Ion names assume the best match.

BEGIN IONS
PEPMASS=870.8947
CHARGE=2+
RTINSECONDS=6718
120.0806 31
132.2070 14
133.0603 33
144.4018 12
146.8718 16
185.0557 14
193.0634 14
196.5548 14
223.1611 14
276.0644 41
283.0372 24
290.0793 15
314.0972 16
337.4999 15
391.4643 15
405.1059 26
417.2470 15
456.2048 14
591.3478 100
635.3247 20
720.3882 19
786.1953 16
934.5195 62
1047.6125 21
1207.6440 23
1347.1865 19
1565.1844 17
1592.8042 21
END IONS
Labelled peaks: immonium F = 120.08; b2 = 276.06; int C(cam)E = 290.08; b3 = 405.11; y7^2 = 417.25; y5 = 591.35; y6 = 720.39; y8 = 934.52; y9 = 1047.61; y10 = 1207.64
Interpretation: DC(cam)EEC(cam)ITLEPSFIK
Estimated confidence: secure, 99%
Next best: none found
Modified residues: carbamidomethylation on C2 and carbamidomethylation on C5 | Calculated mass: 1739.7746 Da | Mass error: +0.1 ppm | Bonds covered: 8 of 13 | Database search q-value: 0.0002 | Protein match: Stress-induced-phosphoprotein 1 (STIP1, A0A671U2K8) | Taxon: Sparus aurata | Order not shown by the fragments: D1-C2, P10-K14

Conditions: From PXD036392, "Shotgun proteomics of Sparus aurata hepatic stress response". The sample under study is from Sparus aurata. Sample details: material: liver; trial: net handling; time: 45 days. enzyme=trypsin. The spectra were recorded on Q Exactive.